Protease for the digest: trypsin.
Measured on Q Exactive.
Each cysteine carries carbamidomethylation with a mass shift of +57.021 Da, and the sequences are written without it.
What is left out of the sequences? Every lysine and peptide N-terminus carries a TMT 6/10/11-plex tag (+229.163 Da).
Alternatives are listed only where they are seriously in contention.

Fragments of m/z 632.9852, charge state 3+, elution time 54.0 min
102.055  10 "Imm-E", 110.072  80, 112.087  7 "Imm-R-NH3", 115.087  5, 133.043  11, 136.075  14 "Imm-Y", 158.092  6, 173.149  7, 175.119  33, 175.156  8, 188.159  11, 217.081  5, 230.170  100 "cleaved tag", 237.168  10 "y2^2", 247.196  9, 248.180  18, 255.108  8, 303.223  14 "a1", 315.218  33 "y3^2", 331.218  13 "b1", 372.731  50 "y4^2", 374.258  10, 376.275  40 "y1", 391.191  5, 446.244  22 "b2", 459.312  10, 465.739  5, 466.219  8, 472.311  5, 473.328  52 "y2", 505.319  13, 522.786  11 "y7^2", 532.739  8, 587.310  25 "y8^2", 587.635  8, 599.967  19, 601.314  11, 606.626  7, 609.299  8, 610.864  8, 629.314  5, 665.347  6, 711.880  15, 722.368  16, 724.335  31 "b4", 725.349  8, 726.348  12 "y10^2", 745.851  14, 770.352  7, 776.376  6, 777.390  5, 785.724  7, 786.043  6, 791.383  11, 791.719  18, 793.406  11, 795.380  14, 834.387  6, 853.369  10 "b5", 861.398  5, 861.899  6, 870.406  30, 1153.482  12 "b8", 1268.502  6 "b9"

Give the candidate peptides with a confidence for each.
TDYDEGQDDRPK
Conf.: 99%

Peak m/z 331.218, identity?
You are looking at b1 at m/z 331.218, which corresponds to the first residue (T), charge 1+.

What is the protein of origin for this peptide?
Fibrinogen beta chain (FGB, P02676), residues 4 to 15.